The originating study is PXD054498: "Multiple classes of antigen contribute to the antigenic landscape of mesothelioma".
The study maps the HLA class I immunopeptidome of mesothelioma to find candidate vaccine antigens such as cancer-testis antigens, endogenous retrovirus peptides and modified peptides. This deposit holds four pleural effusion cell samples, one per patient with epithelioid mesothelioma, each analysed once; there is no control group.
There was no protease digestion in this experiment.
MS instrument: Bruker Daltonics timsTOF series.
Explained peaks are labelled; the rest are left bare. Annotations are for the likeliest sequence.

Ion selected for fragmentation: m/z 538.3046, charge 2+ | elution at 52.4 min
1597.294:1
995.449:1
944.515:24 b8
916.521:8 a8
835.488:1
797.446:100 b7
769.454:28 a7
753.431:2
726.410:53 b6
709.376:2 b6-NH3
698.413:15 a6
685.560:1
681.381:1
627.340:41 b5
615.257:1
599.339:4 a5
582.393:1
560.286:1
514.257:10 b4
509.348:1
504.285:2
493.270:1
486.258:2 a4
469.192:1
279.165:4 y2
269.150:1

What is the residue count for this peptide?
It has 9 residues.

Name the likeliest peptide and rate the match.
REVELVAFL - secure, 99%